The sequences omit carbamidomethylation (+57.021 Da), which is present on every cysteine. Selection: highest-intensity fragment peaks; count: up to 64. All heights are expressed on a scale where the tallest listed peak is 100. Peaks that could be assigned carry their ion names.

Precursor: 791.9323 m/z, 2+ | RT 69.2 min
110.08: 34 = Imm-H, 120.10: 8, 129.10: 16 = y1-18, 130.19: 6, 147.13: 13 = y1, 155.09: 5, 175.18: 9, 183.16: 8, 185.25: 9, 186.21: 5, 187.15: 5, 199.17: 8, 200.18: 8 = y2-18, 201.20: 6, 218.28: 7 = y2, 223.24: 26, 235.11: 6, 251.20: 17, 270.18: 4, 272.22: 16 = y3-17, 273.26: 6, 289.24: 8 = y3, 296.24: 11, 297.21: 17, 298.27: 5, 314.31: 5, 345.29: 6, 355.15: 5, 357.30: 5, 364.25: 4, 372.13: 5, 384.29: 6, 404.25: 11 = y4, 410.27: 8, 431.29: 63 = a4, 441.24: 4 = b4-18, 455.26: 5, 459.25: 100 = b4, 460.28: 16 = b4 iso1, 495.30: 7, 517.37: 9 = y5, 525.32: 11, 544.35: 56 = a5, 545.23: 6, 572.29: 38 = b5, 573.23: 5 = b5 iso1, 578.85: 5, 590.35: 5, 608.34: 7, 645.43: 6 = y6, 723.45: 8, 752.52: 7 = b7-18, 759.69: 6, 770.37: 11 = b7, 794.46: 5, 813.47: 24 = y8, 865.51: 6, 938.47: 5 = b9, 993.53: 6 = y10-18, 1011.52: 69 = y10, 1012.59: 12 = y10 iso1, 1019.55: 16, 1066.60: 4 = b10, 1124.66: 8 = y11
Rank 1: [Gln->pyro-Glu]-QPLHIPTPAQIDAAK
Estimated confidence: 99%
Runners-up: none close
Formula: C72H115N19O21; Intensity explained: 66%; Bond coverage: 9 of 14; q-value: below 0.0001

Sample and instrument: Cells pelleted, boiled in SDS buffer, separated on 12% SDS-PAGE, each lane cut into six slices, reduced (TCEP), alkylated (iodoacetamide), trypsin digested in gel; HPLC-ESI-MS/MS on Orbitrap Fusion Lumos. The sample: organism: Salmonella enterica serovar Typhimurium; material: cells; medium: M9CA medium with glucose. Enzyme: trypsin. Mass spectrometer used: Orbitrap Fusion Lumos. Fragment masses are of low resolution, good to about 0.5 m/z.